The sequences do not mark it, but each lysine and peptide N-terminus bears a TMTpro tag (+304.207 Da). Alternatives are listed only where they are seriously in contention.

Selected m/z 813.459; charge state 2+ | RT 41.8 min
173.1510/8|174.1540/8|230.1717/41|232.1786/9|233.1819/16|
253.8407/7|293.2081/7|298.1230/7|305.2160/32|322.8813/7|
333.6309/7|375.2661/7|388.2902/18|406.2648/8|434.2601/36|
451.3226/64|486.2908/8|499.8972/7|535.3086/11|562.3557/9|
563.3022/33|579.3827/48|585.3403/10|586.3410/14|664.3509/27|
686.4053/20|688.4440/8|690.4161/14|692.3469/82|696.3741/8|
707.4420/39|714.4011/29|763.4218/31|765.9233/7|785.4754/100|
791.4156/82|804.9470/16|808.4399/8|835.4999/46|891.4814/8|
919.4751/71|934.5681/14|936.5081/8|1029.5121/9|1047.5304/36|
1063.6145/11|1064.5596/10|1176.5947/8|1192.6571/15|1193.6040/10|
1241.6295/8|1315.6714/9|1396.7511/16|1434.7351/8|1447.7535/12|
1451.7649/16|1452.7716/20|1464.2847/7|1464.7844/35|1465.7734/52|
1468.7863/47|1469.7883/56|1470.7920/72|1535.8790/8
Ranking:
1. EEEVQQQK | 0.99
Elemental formula: C57[13C]14H118N14[15N]4O24; Calculated mass: 1624.8917 Da; Matched intensity: 49%; Bond coverage: 7 of 7; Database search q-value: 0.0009; From protein: FAS-associated factor 2 (Faf2, Q3TDN2); Organism: Mus musculus; Order taken from the database: none
Fragment ions:
173.1510/8 = ?|174.1540/8 = ?|230.1717/41 = ?|232.1786/9 = ?|233.1819/16 = ?|
253.8407/7 = ?|293.2081/7 = ?|298.1230/7 = ?|305.2160/32 = cleaved tag|322.8813/7 = ?|
333.6309/7 = ?|375.2661/7 = ?|388.2902/18 = ?|406.2648/8 = a1|434.2601/36 = b1|
451.3226/64 = y1|486.2908/8 = ?|499.8972/7 = ?|535.3086/11 = a2|562.3557/9 = y2-NH3|
563.3022/33 = b2|579.3827/48 = y2|585.3403/10 = ?|586.3410/14 = ?|664.3509/27 = a3|
686.4053/20 = ?|688.4440/8 = ?|690.4161/14 = y3-NH3|692.3469/82 = b3|696.3741/8 = ?|
707.4420/39 = y3|714.4011/29 = ?|763.4218/31 = a4|765.9233/7 = ?|785.4754/100 = ?|
791.4156/82 = b4|804.9470/16 = prec-NH3^2|808.4399/8 = ?|835.4999/46 = y4|891.4814/8 = a5|
919.4751/71 = b5|934.5681/14 = y5|936.5081/8 = ?|1029.5121/9 = ?|1047.5304/36 = b6|
1063.6145/11 = y6|1064.5596/10 = ?|1176.5947/8 = ?|1192.6571/15 = y7|1193.6040/10 = ?|
1241.6295/8 = ?|1315.6714/9 = ?|1396.7511/16 = ?|1434.7351/8 = ?|1447.7535/12 = ?|
1451.7649/16 = ?|1452.7716/20 = ?|1464.2847/7 = ?|1464.7844/35 = ?|1465.7734/52 = ?|
1468.7863/47 = ?|1469.7883/56 = ?|1470.7920/72 = ?|1535.8790/8 = ?

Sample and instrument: The sample is from Mus musculus. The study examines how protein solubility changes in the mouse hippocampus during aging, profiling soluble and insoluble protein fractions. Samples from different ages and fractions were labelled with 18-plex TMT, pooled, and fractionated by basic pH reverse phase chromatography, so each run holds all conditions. The sample: run type: fraction series; material: hippocampus; fraction: 14. The protein sample was treated with trypsin for digestion. Fragmentation: HCD; instrument: Orbitrap Exploris 480.